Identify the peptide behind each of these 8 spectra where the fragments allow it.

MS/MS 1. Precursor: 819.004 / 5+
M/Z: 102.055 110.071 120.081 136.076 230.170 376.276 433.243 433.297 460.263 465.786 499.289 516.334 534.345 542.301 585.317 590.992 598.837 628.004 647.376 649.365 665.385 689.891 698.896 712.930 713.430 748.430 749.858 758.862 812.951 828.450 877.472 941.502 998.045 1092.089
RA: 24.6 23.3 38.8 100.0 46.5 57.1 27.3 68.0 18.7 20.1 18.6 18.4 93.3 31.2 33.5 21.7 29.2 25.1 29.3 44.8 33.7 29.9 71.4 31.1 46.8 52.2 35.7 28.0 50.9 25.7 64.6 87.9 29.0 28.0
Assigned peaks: {"y1 +K[+229.1629]": 376.276, "y2 +G": 433.297, "y3 +T": 534.345, "y4 +M": 665.385, "y5 +Y": 828.450, "y11++": 758.862, "b4++": 465.786, "b6++ +HE": 598.837, "b7++ +T": 649.365, "b7+++": 433.243, "b8++ +V": 698.896, "b9++ +V": 748.430, "b9+++": 499.289, "b10++ +E": 812.951, "b10+++": 542.301, "b11++ +E": 877.472, "b11+++": 585.317, "b12++ +Q": 941.502, "b12+++": 628.004, "b13++ +I": 998.045, "y3-H2O": 516.334, "y4-H2O": 647.376, "y11-H2O++": 749.858, "b8-H2O++": 689.891, "immonium E": 102.055, "immonium H": 110.071, "immonium Y": 136.076, "cleaved tag": 230.170}
Top candidate: [+229.1629]-K[+229.1629]DIDHETVVEEQIIGENS[+79.9663]PPDYSEYMTGK[+229.1629]
Reliability: tentative
Competing matches: [+229.1629]-K[+229.1629]DIDHETVVEEQIIGENSPPDY[+79.9663]SEYMTGK[+229.1629] - tentative; [+229.1629]-K[+229.1629]DIDHETVVEEQIIGENSPPDYS[+79.9663]EYMTGK[+229.1629] - doubtful
The fragments leave the site open.
Neutral mass: 4089.984 Da

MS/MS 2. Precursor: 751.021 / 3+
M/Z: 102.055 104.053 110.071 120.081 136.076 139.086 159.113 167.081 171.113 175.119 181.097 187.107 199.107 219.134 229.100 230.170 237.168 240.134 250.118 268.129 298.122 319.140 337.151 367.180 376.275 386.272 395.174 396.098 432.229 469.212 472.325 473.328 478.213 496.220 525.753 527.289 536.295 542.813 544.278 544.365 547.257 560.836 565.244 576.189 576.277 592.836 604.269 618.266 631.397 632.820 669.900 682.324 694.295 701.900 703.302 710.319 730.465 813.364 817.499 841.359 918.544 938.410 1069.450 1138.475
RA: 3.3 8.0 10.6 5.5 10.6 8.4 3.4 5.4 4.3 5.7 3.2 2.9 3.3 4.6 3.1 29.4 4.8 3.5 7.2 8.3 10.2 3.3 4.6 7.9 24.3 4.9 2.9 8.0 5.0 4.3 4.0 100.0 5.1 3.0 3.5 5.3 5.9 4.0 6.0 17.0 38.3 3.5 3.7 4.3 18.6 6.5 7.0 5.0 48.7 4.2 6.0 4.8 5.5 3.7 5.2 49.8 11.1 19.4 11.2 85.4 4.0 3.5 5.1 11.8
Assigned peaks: {"y1 +K[+229.1629]": 376.275, "y2 +P": 473.328, "y2++": 237.168, "y3 +A": 544.365, "y4 +S": 631.397, "y5 +V": 730.465, "y6 +S": 817.499, "y7 +T": 918.544, "b2 +[+229.1629]-SD": 432.229, "b3 +D": 547.257, "b4 +Y": 710.319, "b5 +M": 841.359, "b6 +P": 938.410, "b7 +M": 1069.450, "y9-H3PO4++": 542.813, "b8-H3PO4": 1138.475, "a4": 682.324, "a5": 813.364, "internal SV-CO": 159.113, "internal PT-CO": 171.113, "internal PT-H2O": 181.097, "internal SV": 187.107, "internal PT": 199.107, "internal MP": 229.100, "internal PMS[+79.9663]": 396.098, "immonium M": 104.053, "immonium Y": 136.076, "cleaved tag": 230.170}
Top candidate: [+229.1629]-SDDYMPMS[+79.9663]PTSVSAPK[+229.1629]
Reliability: confident
Competing matches: -
Bond coverage: 13 of 15
Neutral mass: 2250.041 Da

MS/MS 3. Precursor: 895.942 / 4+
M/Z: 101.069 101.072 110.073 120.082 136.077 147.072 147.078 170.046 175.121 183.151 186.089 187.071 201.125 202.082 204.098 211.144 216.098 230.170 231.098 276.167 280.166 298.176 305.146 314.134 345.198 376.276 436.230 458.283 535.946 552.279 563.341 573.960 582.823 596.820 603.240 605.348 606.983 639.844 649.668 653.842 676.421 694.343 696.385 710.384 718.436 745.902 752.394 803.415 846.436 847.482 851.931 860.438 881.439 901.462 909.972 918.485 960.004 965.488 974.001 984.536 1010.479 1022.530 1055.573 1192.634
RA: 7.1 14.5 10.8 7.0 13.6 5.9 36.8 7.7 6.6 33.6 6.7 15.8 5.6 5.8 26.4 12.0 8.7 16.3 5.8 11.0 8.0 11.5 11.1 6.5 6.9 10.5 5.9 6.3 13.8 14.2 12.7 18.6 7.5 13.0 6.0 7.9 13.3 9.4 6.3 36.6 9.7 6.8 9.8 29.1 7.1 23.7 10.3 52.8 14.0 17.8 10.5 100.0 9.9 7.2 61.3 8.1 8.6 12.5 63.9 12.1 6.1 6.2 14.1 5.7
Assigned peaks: {"y1 +Q": 147.078, "y2 +G": 204.098, "y3 +T": 305.146, "b1 +[+229.1629]-D": 345.198, "b2 +L": 458.283, "b3 +F": 605.348, "b4 +L": 718.436, "b5 +E": 847.482, "b6 +H": 984.536, "b7 +A": 1055.573, "b8 +H": 1192.634, "b8++": 596.820, "b9++ +N": 653.842, "b9+++": 436.230, "b10++ +L": 710.384, "b11++ +A": 745.902, "b12++ +D": 803.415, "b12+++": 535.946, "b13++ +N": 860.438, "b13+++": 573.960, "b14++ +V": 909.972, "b14+++": 606.983, "b15++ +Q": 974.001, "b15+++": 649.668, "b16++ +P": 1022.530, "y2-H2O": 186.089, "y2-NH3": 187.071, "y6-H2O": 603.240, "b13-NH3++": 851.931, "b14-NH3++": 901.462, "b15-NH3++": 965.488, "internal PI-CO": 183.151, "internal IS": 201.125, "internal NS": 202.082, "internal PI": 211.144, "internal NT": 216.098, "internal TE": 231.098, "internal PIS-H2O": 280.166, "internal PIS": 298.176, "immonium Q": 101.072, "immonium H": 110.073, "immonium F": 120.082, "cleaved tag": 230.170}
Top candidate: [+229.1629]-DLFLEHAHNLADNVQPISTETTVANSDNTGQ
Reliability: confident
Competing matches: -
Bond coverage: 19 of 30
Neutral mass: 3579.739 Da

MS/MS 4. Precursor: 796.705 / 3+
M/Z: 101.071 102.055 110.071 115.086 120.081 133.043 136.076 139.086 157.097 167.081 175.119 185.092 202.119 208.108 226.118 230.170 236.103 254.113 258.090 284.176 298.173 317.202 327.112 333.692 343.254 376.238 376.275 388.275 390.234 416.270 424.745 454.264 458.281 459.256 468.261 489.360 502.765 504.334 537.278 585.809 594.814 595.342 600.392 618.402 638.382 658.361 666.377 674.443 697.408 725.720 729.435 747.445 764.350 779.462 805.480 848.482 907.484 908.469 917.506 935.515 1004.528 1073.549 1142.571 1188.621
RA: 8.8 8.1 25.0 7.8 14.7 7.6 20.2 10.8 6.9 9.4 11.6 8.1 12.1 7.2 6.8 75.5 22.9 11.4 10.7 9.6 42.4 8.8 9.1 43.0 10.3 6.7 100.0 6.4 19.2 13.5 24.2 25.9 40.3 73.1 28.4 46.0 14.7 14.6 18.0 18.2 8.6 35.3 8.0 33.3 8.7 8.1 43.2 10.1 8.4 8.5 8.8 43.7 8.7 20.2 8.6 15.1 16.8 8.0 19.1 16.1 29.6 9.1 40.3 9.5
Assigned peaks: {"y1 +K[+229.1629]": 376.275, "y2 +I": 489.360, "y3 +E": 618.402, "y4 +E": 747.445, "y5 +C[+57.0215]": 907.484, "y6 +P": 1004.528, "y6++": 502.765, "b1 +[+229.1629]-L": 343.254, "b2 +D": 458.281, "b3 +H": 595.342, "b3++": 298.173, "b4 +A": 666.377, "b4++": 333.692, "b5 +L": 779.462, "b5++": 390.234, "y3-H2O": 600.392, "y4-H2O": 729.435, "y7-H3PO4": 1073.549, "y7-H3PO4++": 537.278, "b6-H3PO4": 848.482, "b6-H3PO4++": 424.745, "b7-H3PO4": 935.515, "b7-H3PO4++": 468.261, "a4": 638.382, "internal SP-CO": 157.097, "internal SP-H2O": 167.081, "internal SP": 185.092, "internal PC[+57.0215]": 258.090, "immonium E": 102.055, "immonium H": 110.071, "immonium C(cam)": 133.043, "cleaved tag": 230.170}
Top candidate: [+229.1629]-LDHALS[+79.9663]SPSS[+79.9663]PC[+57.0215]EEIK[+229.1629]
Reliability: fairly confident
Competing matches: [+229.1629]-LDHALSS[+79.9663]PSS[+79.9663]PC[+57.0215]EEIK[+229.1629] - doubtful
The fragments leave the site open.
Bond coverage: 11 of 15
Neutral mass: 2387.093 Da

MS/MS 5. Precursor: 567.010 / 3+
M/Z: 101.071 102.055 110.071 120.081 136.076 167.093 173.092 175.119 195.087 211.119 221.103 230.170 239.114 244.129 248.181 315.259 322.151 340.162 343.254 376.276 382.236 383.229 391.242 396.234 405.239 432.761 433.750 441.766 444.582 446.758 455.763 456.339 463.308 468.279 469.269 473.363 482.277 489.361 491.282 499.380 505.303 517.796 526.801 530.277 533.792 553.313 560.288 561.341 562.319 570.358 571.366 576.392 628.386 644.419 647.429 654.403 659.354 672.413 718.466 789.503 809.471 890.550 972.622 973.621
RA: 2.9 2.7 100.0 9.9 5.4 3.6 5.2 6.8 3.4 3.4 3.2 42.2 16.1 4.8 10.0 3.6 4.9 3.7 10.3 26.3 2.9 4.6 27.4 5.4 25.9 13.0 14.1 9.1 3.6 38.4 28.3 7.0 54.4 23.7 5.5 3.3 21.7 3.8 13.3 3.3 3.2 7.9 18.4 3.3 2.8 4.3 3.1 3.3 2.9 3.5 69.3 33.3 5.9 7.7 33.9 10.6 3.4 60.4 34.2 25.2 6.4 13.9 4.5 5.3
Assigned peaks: {"y1 +K[+229.1629]": 376.276, "y2 +S": 463.308, "y3 +L": 576.392, "y4 +A": 647.429, "y5 +A": 718.466, "y6 +A": 789.503, "y7 +T": 890.550, "b1 +[+229.1629]-L": 343.254, "b2 +L": 456.339, "b3 +D": 571.366, "b4 +T": 672.413, "b5 +H": 809.471, "b5++": 405.239, "b6++ +T": 455.763, "b7++ +A": 491.282, "b8++ +A": 526.801, "b9++ +A": 562.319, "y8-H2O++": 505.303, "b4-H2O": 654.403, "b5-H2O++": 396.234, "b6-H2O++": 446.758, "b7-H2O++": 482.277, "b8-H2O++": 517.796, "b9-H2O++": 553.313, "a1": 315.259, "a4": 644.419, "internal TA": 173.092, "internal TH-CO": 211.119, "internal TH-H2O": 221.103, "internal TH": 239.114, "internal TAA": 244.129, "internal THT-H2O": 322.151, "internal THT": 340.162, "immonium H": 110.071, "cleaved tag": 230.170}
Top candidate: [+229.1629]-LLDTHTAAALSK[+229.1629]
Reliability: confident
Competing matches: -
Bond coverage: 11 of 11
Neutral mass: 1698.008 Da

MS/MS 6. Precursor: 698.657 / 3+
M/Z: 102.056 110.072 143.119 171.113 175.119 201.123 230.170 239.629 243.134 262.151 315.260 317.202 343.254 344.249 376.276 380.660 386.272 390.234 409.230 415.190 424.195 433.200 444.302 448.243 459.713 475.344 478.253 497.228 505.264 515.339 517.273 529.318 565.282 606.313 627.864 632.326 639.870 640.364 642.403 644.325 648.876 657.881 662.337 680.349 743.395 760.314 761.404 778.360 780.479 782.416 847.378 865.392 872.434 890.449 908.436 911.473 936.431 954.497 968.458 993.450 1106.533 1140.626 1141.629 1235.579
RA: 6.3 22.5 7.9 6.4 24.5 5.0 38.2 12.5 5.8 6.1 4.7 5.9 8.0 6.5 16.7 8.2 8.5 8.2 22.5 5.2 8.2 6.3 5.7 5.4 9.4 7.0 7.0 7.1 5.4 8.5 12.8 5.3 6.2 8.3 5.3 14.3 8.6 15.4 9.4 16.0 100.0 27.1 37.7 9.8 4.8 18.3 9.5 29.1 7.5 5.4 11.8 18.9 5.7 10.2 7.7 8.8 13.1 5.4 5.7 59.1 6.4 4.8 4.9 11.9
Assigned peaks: {"y1 +R": 175.119, "y3 +PH": 409.230, "y6 +PSS[+79.9663]": 760.314, "y6++": 380.660, "b1 +[+229.1629]-S": 317.202, "b2 +M": 448.243, "b3 +G": 505.264, "b4 +T": 606.313, "b6 +GD": 778.360, "b7 +S": 865.392, "b8 +A": 936.431, "b9 +G": 993.450, "b10 +L": 1106.533, "b11 +E": 1235.579, "y4-H3PO4": 478.253, "y4-H3PO4++": 239.629, "y5-H3PO4": 565.282, "y6-H3PO4": 662.337, "y7-H3PO4": 761.404, "y8-H3PO4": 890.449, "b7-H2O": 847.378, "a8": 908.436, "internal GL-CO": 143.119, "internal GL": 171.113, "internal LE": 243.134, "immonium E": 102.056, "immonium H": 110.072, "cleaved tag": 230.170}
Top candidate: [+229.1629]-SMGTGDSAGLEVPSS[+79.9663]PHR
Reliability: confident
Competing matches: -
Bond coverage: 13 of 17
Neutral mass: 2092.949 Da

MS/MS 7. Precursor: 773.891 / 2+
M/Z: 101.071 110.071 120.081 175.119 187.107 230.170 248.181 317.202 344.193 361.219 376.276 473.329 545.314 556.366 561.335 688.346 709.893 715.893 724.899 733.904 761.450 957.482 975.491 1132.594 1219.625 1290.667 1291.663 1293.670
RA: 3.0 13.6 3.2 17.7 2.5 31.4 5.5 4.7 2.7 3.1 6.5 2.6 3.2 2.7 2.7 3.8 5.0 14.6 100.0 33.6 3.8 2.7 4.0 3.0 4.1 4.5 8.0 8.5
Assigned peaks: {"y1 +R": 175.119, "y3 +SV": 361.219, "y5 +SI": 561.335, "y7 +SL": 761.450, "b1 +[+229.1629]-S": 317.202, "y3-NH3": 344.193, "y12-H3PO4": 1132.594, "b6-H3PO4": 688.346, "b9-H3PO4": 975.491, "precursor-H3PO4++": 724.899, "internal SV": 187.107, "cleaved tag": 230.170}
Top candidate: [+229.1629]-SGSTGS[+79.9663]SLSISVR
Reliability: tentative
Competing matches: [+229.1629]-SGS[+79.9663]TGSSLSISVR - doubtful; [+229.1629]-SGST[+79.9663]GSSLSISVR - doubtful
The fragments leave the site open.
Neutral mass: 1545.767 Da

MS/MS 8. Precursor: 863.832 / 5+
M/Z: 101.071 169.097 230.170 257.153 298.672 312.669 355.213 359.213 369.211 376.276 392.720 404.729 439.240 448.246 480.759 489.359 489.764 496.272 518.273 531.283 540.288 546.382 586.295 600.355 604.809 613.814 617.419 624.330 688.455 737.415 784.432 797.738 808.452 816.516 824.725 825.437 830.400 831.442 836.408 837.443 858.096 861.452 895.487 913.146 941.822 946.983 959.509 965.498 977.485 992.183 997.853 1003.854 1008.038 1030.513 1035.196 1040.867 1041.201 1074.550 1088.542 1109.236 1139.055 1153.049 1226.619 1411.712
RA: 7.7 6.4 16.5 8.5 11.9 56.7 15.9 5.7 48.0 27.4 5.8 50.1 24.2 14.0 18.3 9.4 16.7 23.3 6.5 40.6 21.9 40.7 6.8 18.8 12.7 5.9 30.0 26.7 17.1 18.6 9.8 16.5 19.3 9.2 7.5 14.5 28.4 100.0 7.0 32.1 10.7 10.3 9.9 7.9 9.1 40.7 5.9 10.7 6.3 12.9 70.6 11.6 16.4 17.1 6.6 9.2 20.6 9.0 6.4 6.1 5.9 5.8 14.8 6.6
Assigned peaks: {"y1 +K[+229.1629]": 376.276, "y2 +L": 489.359, "y3 +G": 546.382, "y4 +A": 617.419, "y5 +A": 688.455, "y7 +GA": 816.516, "y14++": 861.452, "y16++ +PV": 959.509, "y17++ +P": 1008.038, "y27+++": 1030.513, "b1 +[+229.1629]-E": 359.213, "b2 +H": 496.272, "b3 +Q": 624.330, "b3++": 312.669, "b4 +L": 737.415, "b4++": 369.211, "b5 +A": 808.452, "b5++": 404.729, "b6 +S": 895.487, "b6++": 448.246, "b9 +TTE": 1226.619, "b9++": 613.814, "b6-H2O++": 439.240, "b7-H2O++": 489.764, "b8-H2O++": 540.288, "b9-H2O++": 604.809, "internal PA": 169.097, "immonium Q": 101.071, "cleaved tag": 230.170}
Top candidate: [+229.1629]-EHQLASTTEPASSS[+79.9663]RPPSQPPVPRPEHC[+57.0215]EGAAAGLK[+229.1629]
Reliability: doubtful
Competing matches: [+229.1629]-EHQLASTTEPAS[+79.9663]SSRPPSQPPVPRPEHC[+57.0215]EGAAAGLK[+229.1629] - doubtful; [+229.1629]-EHQLASTTEPASS[+79.9663]SRPPSQPPVPRPEHC[+57.0215]EGAAAGLK[+229.1629] - doubtful; [+229.1629]-EHQLASTTEPASSSRPPS[+79.9663]QPPVPRPEHC[+57.0215]EGAAAGLK[+229.1629] - doubtful
The fragments leave the site open.
Neutral mass: 4314.124 Da

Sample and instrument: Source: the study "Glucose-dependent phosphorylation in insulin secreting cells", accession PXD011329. The sample is from Rattus norvegicus. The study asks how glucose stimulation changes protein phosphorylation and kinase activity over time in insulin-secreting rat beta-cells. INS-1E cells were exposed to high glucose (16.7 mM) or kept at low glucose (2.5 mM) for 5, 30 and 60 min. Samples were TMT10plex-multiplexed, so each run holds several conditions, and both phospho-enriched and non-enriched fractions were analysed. Peptides were generated by digestion with trypsin. For these measurements the instrument was LTQ Orbitrap Elite.